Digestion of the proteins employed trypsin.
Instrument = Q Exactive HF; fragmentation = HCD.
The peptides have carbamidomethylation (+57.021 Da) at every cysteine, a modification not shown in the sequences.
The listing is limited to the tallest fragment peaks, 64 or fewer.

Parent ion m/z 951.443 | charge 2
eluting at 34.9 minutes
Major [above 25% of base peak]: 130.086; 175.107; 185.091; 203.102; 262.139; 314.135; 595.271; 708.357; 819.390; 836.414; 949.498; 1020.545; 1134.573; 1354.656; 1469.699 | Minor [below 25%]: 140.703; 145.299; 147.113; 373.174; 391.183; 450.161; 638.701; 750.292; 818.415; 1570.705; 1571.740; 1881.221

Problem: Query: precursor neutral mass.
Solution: It is 1900.871 Da, since (m/z − 1.00728) × 2 gives that value.

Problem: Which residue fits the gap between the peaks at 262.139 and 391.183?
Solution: The gap comes to 129.044. The residue that fits is glutamate (E), residue mass 129.043.

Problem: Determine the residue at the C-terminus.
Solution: The residue is lysine (K).

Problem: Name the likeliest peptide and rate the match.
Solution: TTETDGYNAIQLGFEDK [0.99]

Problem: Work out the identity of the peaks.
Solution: 595.271 (y5+); 708.357 (y6+); 185.091 (b2-H2O+); 819.390 (y7-NH3+); 130.086 (y1-NH3+); 836.414 (y7+); 1134.573 (y10+); 949.498 (y8+); 1020.545 (y9+); 314.135 (b3-H2O+); 1354.656 (y12+); 175.107 (a2+); 1469.699 (y13+); 203.102 (b2+); 262.139 (y2+); 750.292 (b7-H2O+); 373.174 (y3-H2O+); 147.113 (y1+); 391.183 (y3+); 450.161 (internal DGYN); 818.415 (y7-H2O+)

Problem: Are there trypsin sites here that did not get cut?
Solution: No, none.

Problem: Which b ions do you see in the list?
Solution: b2.

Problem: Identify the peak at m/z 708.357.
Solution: The peak at m/z 708.357 is the ion y6+, which here means the last 6 residues (LGFEDK), charge 1+.